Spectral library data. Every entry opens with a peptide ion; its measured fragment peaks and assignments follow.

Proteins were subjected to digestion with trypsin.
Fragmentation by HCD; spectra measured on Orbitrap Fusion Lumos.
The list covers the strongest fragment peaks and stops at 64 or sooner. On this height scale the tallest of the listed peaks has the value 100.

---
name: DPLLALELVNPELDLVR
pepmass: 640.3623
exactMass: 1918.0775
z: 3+
mz_values: [152.194, 161.544, 165.593, 175.118, 185.090, 199.179, 199.651, 215.138, 227.174, 230.202, 230.244, 240.133, 243.132, 249.159, 265.117, 277.153, 293.112, 310.567, 315.413, 326.171, 333.423, 356.216, 361.195, 387.269, 406.195, 421.240, 450.030, 500.283, 502.296, 510.290, 599.800, 614.963, 615.381, 623.374, 718.670, 726.411, 744.419, 752.414, 812.371, 812.685, 818.039, 841.473, 856.063, 865.500, 900.178, 911.068, 931.927, 955.514, 1034.446, 1098.452]
intensity_values: [8, 8, 8, 17, 9, 73, 10, 45, 36, 13, 10, 15, 41, 24, 17, 10, 15, 9, 11, 22, 10, 17, 13, 18, 22, 33, 11, 11, 14, 28, 10, 11, 29, 17, 13, 14, 21, 56, 15, 17, 15, 100, 13, 32, 12, 12, 15, 41, 12, 12]
ann: [null, null, null, "y1", "a2", "int. LL-CO", null, "int. LE-CO", "int. LL", null, null, null, "int. LE", null, null, null, null, null, null, "b3", null, "int. LEL", null, "y3", null, "y7²⁺", null, null, "y4", "b5", null, null, "y5", "b6", null, "y6-H2O", "y6", "b7", null, null, null, "y7", null, "b8", null, null, null, "y8", null, null]
Probability correct: 0.99

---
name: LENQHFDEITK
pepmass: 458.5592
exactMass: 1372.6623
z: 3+
mz_values: [129.102, 130.086, 136.075, 147.112, 157.133, 171.148, 175.107, 175.118, 182.091, 199.107, 199.143, 199.180, 200.102, 212.102, 215.138, 226.081, 227.102, 227.174, 230.149, 233.094, 243.107, 243.133, 248.160, 260.196, 261.089, 262.150, 283.139, 288.202, 295.175, 313.186, 331.233, 359.170, 360.156, 361.243, 374.170, 392.144, 399.234, 416.260, 418.240, 430.207, 441.280, 442.264, 445.222, 517.307, 542.328, 556.319, 559.248, 574.328, 585.265, 605.311, 617.323, 621.789, 628.306, 656.300, 685.360, 689.395, 703.370, 716.391, 752.378, 753.291, 771.302, 814.401, 818.436, 889.437]
intensity_values: [55, 41, 18, 56, 16, 22, 13, 39, 14, 99, 11, 45, 16, 16, 35, 15, 68, 29, 12, 11, 13, 15, 41, 44, 28, 17, 25, 21, 15, 32, 26, 20, 11, 11, 16, 11, 11, 23, 13, 42, 75, 76, 14, 13, 41, 24, 22, 78, 11, 13, 14, 25, 14, 25, 36, 100, 40, 18, 31, 13, 12, 19, 90, 23]
ann: ["y1-H2O", "y1-NH3", null, "y1", null, null, null, null, null, null, null, null, null, null, "a2", null, null, null, "y2-H2O", null, null, "b2", "y2", null, null, null, null, null, null, null, null, null, null, "y3", null, null, null, null, null, null, null, null, "y7²⁺", null, null, null, null, null, null, "y5", null, "y10-H2O²⁺", null, null, null, null, null, null, "y6", null, null, null, null, "y7"]
Probability correct: 0.99

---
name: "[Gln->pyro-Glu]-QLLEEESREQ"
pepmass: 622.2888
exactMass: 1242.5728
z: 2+
mz_values: [129.101, 130.049, 147.076, 147.112, 157.132, 180.101, 185.127, 197.127, 215.138, 241.080, 243.133, 258.107, 259.091, 261.125, 263.068, 289.120, 294.147, 310.211, 332.162, 338.206, 372.175, 377.216, 392.110, 432.218, 441.214, 447.187, 466.228, 467.248, 474.230, 489.221, 491.259, 498.226, 500.281, 501.236, 505.194, 519.250, 530.227, 538.232, 554.768, 555.258, 558.791, 576.234, 604.343, 630.281, 631.269, 648.291, 668.340, 733.384, 759.321, 766.300, 777.333, 797.382, 848.409, 870.352, 877.417, 888.365, 906.375, 912.408, 931.448, 968.460, 995.445, 1059.441, 1069.506, 1097.507]
intensity_values: [9, 7, 5, 11, 52, 6, 25, 8, 12, 16, 36, 5, 11, 4, 20, 9, 17, 10, 12, 24, 6, 6, 13, 14, 17, 5, 9, 7, 5, 5, 14, 18, 11, 6, 6, 56, 7, 7, 7, 33, 5, 6, 16, 8, 8, 62, 19, 10, 18, 7, 100, 14, 30, 8, 6, 26, 55, 48, 19, 10, 37, 28, 8, 6]
ann: [null, "y1-NH3", "y1", null, null, null, null, "a2", "int. LE-CO", null, "int. LE", "y2-H2O", "y2-NH3", null, null, null, null, "a3", null, "b3", "int. LEE", null, null, "y3", null, null, null, "b4", null, null, null, null, null, "y4-H2O", null, "y4", null, null, null, null, null, null, null, "y5-H2O", "y5-NH3", "y5", null, null, "y6-H2O", null, "y6", null, null, null, null, "y7-H2O", "y7", null, null, "b8", null, null, "a9", "b9"]
Probability correct: 0.99

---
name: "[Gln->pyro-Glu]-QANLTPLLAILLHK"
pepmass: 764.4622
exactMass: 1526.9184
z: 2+
mz_values: [136.075, 183.075, 183.148, 187.143, 211.143, 215.138, 228.133, 244.164, 251.149, 266.159, 284.170, 294.143, 297.118, 311.169, 312.153, 323.206, 324.226, 329.180, 341.216, 365.180, 382.206, 395.263, 396.161, 397.253, 410.201, 411.294, 424.155, 448.216, 460.264, 465.243, 466.227, 476.212, 478.275, 483.254, 493.238, 494.222, 503.198, 508.347, 509.343, 510.337, 511.248, 521.208, 559.865, 593.435, 609.393, 621.430, 623.420, 636.269, 694.457, 706.520, 716.365, 722.478, 734.513, 746.354, 755.457, 807.540, 835.559, 843.577, 871.571, 889.580, 920.624, 999.664, 1017.675, 1118.723]
intensity_values: [2, 2, 4, 2, 4, 5, 2, 5, 2, 4, 8, 2, 51, 2, 2, 2, 4, 4, 31, 4, 24, 7, 6, 6, 17, 2, 15, 2, 3, 3, 2, 5, 8, 1, 15, 10, 1, 8, 11, 10, 41, 7, 4, 2, 2, 16, 5, 2, 11, 2, 2, 2, 9, 5, 4, 13, 2, 2, 10, 4, 5, 5, 100, 16]
ann: [null, "b2", "int. PL-CO", "int. LT-CO", "int. PL", "int. LT", "int. NL", null, "int. LH", "y2-H2O", "y2", null, "b3", "int. NLT-H2O", null, null, "int. PLL", "int. NLT", null, null, "a4", "int. PLLA", null, "y3", "b4", "int. LLAI", null, null, null, null, null, null, null, "a5", "b5-H2O", "b5-NH3", null, "int. PLLAI", "y9²⁺", "y4", "b5", null, "y10²⁺", null, null, "int. PLLAIL", "y5", null, "y6", null, null, null, null, null, "p-H2O²⁺", "y7", null, null, null, null, "y8", null, "y9", "y10"]
Probability correct: 0.99

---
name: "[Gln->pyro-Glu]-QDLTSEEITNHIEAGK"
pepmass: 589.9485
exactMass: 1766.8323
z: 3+
mz_values: [147.112, 148.704, 149.271, 171.075, 175.118, 177.763, 187.107, 189.086, 189.630, 197.917, 201.122, 209.243, 215.138, 217.080, 229.117, 240.132, 254.554, 258.143, 260.194, 261.130, 274.187, 275.170, 286.138, 294.143, 312.154, 346.123, 395.190, 404.211, 416.258, 423.185, 435.225, 441.195, 469.406, 491.767, 497.161, 500.280, 508.598, 517.299, 527.871, 547.282, 556.289, 556.789, 581.309, 586.878, 611.804, 620.809, 654.355, 663.342, 664.324, 714.856, 715.350, 750.372, 768.396, 781.408, 849.420, 852.426, 858.213, 863.650, 869.443, 982.532, 1053.486, 1111.563]
intensity_values: [33, 12, 10, 20, 27, 14, 34, 21, 14, 13, 56, 13, 22, 49, 22, 36, 12, 37, 15, 13, 20, 29, 21, 18, 16, 25, 14, 19, 18, 28, 29, 65, 14, 30, 16, 52, 13, 26, 14, 27, 18, 23, 21, 16, 32, 25, 25, 58, 62, 22, 24, 31, 21, 16, 100, 21, 16, 18, 70, 25, 18, 26]
ann: ["y1", null, null, "int. TS-H2O", null, null, "y2-NH3", "int. TS", null, null, "int. DL-CO", null, "int. LT", "int. SE", "int. DL", null, null, "y3-NH3", null, null, null, "y3", null, null, "a3", "int. SEE", null, "y4", null, "b4-H2O", "y8²⁺", "b4", null, "y9²⁺", null, null, null, "y5", null, "y10-H2O²⁺", "y10²⁺", "y10²⁺ 13C", null, null, "y11-H2O²⁺", "y11²⁺", "y6", null, "y12²⁺", "y13²⁺", null, null, "y7", null, null, "y8-NH3", null, null, "y8", "y9", null, "y10"]
Probability correct: 0.99